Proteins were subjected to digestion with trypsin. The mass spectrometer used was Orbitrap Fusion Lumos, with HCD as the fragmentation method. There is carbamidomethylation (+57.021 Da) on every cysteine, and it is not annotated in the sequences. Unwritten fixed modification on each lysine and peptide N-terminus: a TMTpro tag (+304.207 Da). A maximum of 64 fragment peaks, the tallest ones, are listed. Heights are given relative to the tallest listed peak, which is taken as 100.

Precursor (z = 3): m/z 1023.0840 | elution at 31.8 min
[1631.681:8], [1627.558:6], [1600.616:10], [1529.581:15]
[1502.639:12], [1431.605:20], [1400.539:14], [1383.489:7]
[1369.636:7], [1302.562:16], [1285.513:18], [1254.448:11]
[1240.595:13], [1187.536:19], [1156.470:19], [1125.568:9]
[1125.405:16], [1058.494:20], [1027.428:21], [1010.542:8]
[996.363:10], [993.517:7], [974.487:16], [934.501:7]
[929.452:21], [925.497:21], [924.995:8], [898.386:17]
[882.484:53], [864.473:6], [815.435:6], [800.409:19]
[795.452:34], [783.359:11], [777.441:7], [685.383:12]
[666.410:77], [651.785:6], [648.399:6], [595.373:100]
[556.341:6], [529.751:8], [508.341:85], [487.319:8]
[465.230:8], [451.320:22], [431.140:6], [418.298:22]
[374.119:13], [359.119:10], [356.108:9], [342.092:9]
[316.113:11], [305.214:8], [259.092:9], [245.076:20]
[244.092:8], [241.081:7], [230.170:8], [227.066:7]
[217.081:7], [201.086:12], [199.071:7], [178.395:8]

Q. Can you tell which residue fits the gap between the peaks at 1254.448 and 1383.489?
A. The spacing of 129.041 matches glutamate (E), whose residue mass is 129.043.

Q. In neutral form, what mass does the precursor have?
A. 3066.230 Da; that is (m/z − 1.00728) times 3.

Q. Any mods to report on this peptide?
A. Yes, record phosphorylation on S2 and phosphorylation on S3.

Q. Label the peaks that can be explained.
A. 451.320 y1 +K; 508.341 y2 +G; 595.373 y3 +S; 666.410 y4 +A; 795.452 y5 +E; 882.484 y6 +S; 1010.542 y7 +Q; 1125.568 y8 +D; 1240.595 y9 +D; 1369.636 y10 +E; 418.298 b1 +L; 996.363 b5; 1125.405 b6 +E; 1254.448 b7 +E; 1383.489 b8 +E; 1627.558 b10 +DE; 648.399 y4-H2O; 777.441 y5-H2O; 864.473 y6-H2O; 993.517 y7-NH3; 487.319 b2-H3PO4; 783.359 b4-H3PO4; 898.386 b5-H3PO4; 1027.428 b6-H3PO4; 1156.470 b7-H3PO4; 1285.513 b8-H3PO4; 1400.539 b9-H3PO4; 1529.581 b10-H3PO4; 1600.616 b11-H3PO4; 199.071 internal SE-H2O; 201.086 internal EA; 217.081 internal SE; 227.066 internal ED-H2O; 241.081 internal EE-H2O; 244.092 internal DQ; 245.076 internal ED; 259.092 internal EE; 316.113 internal DEA; 356.108 internal EDE-H2O; 359.119 internal DDQ; 374.119 internal EDE; 431.140 internal AEDD; 305.214 whole tag

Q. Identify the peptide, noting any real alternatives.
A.
#1 LS[+79.9663]S[+79.9663]EDEEEDEAEDDQSEASGK (confidence 99%)

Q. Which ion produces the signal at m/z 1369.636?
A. Identity of m/z 1369.636: y10 - the last 10 residues (EDDQSEASGK), charge 1+.